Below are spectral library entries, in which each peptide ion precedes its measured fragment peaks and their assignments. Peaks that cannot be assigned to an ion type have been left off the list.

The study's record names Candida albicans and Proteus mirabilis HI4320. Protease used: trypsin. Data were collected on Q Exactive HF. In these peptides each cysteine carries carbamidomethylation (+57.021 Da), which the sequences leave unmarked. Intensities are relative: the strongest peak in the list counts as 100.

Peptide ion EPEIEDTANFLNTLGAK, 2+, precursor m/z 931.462
120.081(22) = Imm-F
129.066(8) = int GA
129.102(30) = y1-H2O
130.086(11) = y1-NH3
147.112(19) = y1
197.128(63) = int TL-H2O
198.086(5) = int NT-H2O
199.072(6) = int DT-H2O
199.108(20) = a2
200.140(4) = y2-H2O
201.123(10) = y2-NH3
209.092(39) = b2-H2O
215.139(29) = int TL
216.099(7) = int NT
217.083(8) = int DT
218.149(6) = y2
225.124(9) = int EI-H2O
227.065(4) = int ED-H2O
227.102(21) = b2
228.134(6) = int LN
234.123(7) = int NF-CO
243.134(15) = int EI
245.075(5) = int ED
254.150(4) = int TLG-H2O
262.118(4) = int NF
272.161(5) = int TLG
275.171(33) = y3
338.134(100) = b3-H2O
340.188(6) = int PEI
356.146(8) = b3
375.204(8) = int NFL
386.205(5) = int NTLG
388.252(19) = y4
434.203(5) = int TANF
451.219(13) = b4-H2O
469.233(5) = b4
489.303(19) = y5
580.265(7) = b5-H2O
585.343(6) = y6-H2O
586.314(6) = y6-NH3
603.347(20) = y6
716.434(19) = y7
863.495(14) = y8
977.527(12) = y9
1048.577(11) = y10
1149.616(10) = y11
1264.647(12) = y12
1393.680(13) = y13
Match probability: 99%